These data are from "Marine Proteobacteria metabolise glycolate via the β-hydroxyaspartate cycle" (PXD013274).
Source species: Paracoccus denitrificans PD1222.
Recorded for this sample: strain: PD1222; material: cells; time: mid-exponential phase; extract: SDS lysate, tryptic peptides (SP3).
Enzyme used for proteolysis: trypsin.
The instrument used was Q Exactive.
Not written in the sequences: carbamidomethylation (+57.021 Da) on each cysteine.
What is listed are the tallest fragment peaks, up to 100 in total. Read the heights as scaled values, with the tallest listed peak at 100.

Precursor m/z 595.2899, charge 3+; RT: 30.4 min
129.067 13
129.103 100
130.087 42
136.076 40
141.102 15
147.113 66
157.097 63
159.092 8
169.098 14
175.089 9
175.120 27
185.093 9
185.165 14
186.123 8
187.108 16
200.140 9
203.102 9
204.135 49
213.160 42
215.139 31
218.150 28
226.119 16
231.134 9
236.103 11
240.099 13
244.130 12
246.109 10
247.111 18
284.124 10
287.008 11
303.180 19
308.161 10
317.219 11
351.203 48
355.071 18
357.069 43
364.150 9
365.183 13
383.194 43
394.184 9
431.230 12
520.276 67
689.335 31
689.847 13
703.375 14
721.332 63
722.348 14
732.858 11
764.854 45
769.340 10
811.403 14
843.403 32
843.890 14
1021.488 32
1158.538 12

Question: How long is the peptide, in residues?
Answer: The peptide is 17 residues long.

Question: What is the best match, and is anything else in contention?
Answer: VGVSPGEHGEIM[+15.9949]EEVAK (0.99)

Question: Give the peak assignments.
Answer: 147.113 [y1], 218.150 [y2], 317.219 [y3], 1021.488 [y9], 1158.538 [y10], 721.332 [y13^2], 764.854 [y14^2], 157.097 [b2], 130.087 [y1-17], 200.140 [y2-18], 689.335 [y13-64^2], 129.103 [a2], 226.119 [internal GVS-18], 244.130 [internal GVS], 284.124 [internal PGE]

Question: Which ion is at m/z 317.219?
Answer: The signal at m/z 317.219 corresponds to y3, namely the last 3 residues (VAK), charge 1+.

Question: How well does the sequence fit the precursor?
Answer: Compared with the calculated m/z (595.2892), the error amounts to +1.2 ppm.

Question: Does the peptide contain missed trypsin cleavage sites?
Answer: It has none.